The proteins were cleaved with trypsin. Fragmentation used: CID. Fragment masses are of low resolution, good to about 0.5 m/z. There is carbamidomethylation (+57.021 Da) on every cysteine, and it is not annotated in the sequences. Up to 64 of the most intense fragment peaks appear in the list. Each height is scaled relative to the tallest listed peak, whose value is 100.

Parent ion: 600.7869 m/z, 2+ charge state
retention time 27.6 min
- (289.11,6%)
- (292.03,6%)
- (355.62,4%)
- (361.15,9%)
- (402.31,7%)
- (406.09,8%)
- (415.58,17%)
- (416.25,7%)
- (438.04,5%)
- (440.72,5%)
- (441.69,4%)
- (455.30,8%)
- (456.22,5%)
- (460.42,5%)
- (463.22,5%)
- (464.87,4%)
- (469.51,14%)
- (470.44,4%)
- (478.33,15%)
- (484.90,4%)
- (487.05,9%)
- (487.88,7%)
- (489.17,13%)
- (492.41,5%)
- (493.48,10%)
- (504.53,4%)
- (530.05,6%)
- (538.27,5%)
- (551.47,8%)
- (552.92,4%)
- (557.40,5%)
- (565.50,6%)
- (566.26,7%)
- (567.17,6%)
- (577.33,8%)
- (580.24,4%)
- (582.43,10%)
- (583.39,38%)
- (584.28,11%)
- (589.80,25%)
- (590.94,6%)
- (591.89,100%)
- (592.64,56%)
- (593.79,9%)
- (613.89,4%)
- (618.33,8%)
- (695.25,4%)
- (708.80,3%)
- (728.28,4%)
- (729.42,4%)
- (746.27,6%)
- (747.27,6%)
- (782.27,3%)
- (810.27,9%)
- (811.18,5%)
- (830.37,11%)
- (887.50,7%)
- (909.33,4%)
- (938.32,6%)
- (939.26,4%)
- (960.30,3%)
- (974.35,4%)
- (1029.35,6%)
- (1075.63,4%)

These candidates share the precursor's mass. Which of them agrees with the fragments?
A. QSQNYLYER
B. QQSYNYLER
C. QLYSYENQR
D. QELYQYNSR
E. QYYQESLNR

QYYQESLNR, option E.

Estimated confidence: almost certain, 99%
Identified fragments: 289.11 (y2), 402.31 (y3), 489.17 (y4), 618.33 (y5), 455.30 (b3), 583.39 (b4), 729.42 (y6-NH3), 566.26 (b4-NH3), 695.25 (b5-NH3), 782.27 (b6-NH3), 591.89 (precursor-H2O++), 592.64 (precursor-NH3++), 584.28 (b4 isotope)